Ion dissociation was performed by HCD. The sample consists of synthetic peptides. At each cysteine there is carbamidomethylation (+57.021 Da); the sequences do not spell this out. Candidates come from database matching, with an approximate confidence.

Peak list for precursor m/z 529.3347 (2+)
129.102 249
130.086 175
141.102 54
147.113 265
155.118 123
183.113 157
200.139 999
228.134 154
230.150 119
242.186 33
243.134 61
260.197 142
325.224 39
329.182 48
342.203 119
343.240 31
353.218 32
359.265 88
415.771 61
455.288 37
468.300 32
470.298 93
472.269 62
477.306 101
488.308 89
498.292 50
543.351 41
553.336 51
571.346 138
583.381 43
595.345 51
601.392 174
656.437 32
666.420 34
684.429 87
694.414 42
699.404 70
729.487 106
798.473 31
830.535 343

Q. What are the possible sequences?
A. NITKLEVLK, probability 99%

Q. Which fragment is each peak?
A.
147.113	y1
260.197	y2
359.265	y3
488.308	y4
601.392	y5
729.487	y6
830.535	y7
415.771	y7++
228.134	b2
329.182	b3
699.404	b6
798.473	b7
129.102	y1-H2O
130.086	y1-NH3
242.186	y2-H2O
470.298	y4-H2O
583.381	y5-H2O
553.336	b5-NH3
200.139	a2
230.150	internal-TK
243.134	internal-LE
342.203	internal-LEV
455.288	internal-LEVL

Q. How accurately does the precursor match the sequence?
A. Calculated m/z 529.3344 implies an error of +0.5 ppm.

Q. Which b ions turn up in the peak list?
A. b2, b3, b6 and b7.

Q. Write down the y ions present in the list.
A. y1, y2, y3, y4, y5, y6 and y7.